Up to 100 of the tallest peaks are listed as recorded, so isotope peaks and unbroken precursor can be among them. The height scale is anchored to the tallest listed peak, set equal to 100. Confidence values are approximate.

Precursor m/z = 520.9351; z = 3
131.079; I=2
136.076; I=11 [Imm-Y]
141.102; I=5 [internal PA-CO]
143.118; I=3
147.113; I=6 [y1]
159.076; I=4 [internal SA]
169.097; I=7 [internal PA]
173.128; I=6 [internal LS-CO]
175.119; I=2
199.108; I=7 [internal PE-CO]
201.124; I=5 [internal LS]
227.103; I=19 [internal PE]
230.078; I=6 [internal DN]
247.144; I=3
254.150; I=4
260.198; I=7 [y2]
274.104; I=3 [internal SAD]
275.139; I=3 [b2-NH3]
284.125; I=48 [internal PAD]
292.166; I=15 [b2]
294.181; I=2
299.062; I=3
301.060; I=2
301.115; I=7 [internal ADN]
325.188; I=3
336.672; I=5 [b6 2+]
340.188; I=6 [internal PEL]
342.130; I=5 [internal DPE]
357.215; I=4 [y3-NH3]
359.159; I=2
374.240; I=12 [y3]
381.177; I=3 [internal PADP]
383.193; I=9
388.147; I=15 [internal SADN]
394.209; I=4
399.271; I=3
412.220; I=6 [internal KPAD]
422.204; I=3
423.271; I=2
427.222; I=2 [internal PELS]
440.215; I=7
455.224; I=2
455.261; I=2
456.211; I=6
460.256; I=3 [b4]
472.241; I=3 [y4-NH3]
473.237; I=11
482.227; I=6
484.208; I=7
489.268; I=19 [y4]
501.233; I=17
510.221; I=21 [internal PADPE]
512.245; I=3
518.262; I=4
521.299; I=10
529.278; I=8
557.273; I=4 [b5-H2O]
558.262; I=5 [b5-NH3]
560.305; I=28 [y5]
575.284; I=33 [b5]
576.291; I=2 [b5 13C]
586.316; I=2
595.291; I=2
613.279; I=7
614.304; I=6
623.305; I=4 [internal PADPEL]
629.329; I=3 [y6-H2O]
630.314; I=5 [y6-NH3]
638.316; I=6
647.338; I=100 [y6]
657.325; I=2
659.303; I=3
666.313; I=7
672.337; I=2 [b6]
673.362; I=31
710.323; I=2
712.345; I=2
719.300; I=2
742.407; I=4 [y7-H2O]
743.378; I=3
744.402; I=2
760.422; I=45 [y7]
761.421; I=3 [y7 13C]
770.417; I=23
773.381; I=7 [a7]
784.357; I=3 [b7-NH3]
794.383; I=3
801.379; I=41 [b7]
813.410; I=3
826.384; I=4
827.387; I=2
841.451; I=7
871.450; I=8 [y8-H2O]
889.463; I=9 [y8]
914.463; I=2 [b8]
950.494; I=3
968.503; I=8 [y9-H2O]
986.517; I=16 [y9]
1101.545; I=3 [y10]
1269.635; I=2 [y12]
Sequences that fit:
1. YKPADPELSADNIK (confidence 99%)
Elemental formula: C69H109N17O24 | Calculated mass: 1559.7831 Da | Share of listed intensity explained: 71% | From protein: protein disulfide-isomerase (g.27570, A0A1B6G600) | Observed mass: 1559.783 Da | Order not shown by the fragments: Y1-K2, P3-A4

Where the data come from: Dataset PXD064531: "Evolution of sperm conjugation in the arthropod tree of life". The protein sample was treated with trypsin for digestion. Recorded on Orbitrap Fusion Lumos.